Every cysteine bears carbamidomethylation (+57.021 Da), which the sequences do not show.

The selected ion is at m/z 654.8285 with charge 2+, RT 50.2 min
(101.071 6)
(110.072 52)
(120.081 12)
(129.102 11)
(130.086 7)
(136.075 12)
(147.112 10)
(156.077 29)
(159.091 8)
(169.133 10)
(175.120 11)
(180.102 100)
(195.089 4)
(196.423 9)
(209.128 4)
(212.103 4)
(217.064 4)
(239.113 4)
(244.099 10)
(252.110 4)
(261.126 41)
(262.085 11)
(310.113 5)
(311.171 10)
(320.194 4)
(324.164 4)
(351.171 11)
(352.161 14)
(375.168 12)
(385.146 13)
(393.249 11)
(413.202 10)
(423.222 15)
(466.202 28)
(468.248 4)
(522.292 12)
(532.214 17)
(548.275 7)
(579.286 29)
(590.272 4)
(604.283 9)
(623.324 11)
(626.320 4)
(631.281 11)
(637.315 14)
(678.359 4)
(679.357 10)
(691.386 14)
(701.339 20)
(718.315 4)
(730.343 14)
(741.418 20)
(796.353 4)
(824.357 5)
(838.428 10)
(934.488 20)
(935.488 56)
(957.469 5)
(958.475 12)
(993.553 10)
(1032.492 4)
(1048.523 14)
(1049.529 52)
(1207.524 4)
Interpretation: IM[Oxidation]NPTVDVFEK
Confidence: confident, 99%
Runners-up: none found
Mods: oxidation on M2; Calculated monoisotopic mass: 1307.6431 Da; Precursor error: -0.5 ppm; Intensity explained: 20%; Backbone bonds with an ion: 6 of 10; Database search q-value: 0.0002; From protein: O-acetylhomoserine aminocarboxypropyltransferase (SMACR_02379, A0A8S8ZSU4); Organism: Sordaria macrospora; Neutral mass: 1307.642 Da
Fragment matches:
120.081,immonium F
129.102,y1-H2O
130.086,y1-NH3
147.112,y1
261.126,b2
311.171,b3-CH4SO
375.168,b3
423.222,y3
522.292,y4
637.315,y5
934.488,y8
1048.523,y9

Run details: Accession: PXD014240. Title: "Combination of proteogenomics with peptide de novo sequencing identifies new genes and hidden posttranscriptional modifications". The sample is from Sordaria macrospora. Experimental condition: strain: R19027 (wild type); genotype: wild type; genome: PRJNA391581; material: mycelium; time: 7 days; medium: BMM liquid medium; method: trypsin digestion, pH 8. Digestion was done with trypsin.